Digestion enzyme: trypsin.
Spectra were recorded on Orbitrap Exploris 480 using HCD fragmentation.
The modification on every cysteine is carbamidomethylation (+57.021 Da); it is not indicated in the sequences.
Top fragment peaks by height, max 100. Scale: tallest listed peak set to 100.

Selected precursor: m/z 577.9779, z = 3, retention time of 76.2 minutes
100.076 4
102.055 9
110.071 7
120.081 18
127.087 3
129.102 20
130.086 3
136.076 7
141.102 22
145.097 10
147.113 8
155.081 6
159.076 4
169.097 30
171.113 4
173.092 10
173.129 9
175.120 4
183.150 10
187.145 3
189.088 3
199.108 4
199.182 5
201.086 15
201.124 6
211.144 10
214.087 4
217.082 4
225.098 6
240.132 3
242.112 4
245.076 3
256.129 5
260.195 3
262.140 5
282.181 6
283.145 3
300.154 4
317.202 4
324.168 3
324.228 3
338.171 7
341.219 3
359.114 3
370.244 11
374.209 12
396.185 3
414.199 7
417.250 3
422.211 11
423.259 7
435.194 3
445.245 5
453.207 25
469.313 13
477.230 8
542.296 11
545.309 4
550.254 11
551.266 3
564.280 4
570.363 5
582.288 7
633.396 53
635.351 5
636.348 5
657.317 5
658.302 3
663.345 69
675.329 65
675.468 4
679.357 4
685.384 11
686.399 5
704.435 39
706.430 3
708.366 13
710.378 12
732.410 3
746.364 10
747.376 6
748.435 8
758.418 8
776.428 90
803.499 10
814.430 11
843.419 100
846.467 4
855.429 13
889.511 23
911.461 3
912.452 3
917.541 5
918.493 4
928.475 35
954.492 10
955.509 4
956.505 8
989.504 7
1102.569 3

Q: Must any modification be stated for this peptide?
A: No.

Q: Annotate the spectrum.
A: y2 (262.140); y4 (477.230); y6 (675.329); y6++ (338.171); y7 (746.364); y8 (843.419); y8++ (422.211); y9 (956.505); b2 (225.098); b3 (324.168); b4 (453.207); b5 (550.254); b6 (663.345); b7 (776.428); b8 (889.511); y6-H2O (657.317); y6-NH3 (658.302); b4-H2O (435.194); b7-H2O (758.418); a6 (635.351); a7 (748.435); internal PA-CO (141.102); internal PA (169.097); internal PT-CO (171.113); internal PI-CO (183.150); internal TS (189.088); internal PT (199.108); internal PI (211.144); internal LPA (282.181); internal PIL (324.228); internal PTSQ (414.199); internal PTSQK (542.296); internal PAPTSQ (582.288); imm E (102.055); imm H (110.071)

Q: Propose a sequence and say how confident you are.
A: {"HSVEPILLPAPTSQKD": "99%"}

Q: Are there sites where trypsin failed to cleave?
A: Yes; the enzyme missed 1, after K15.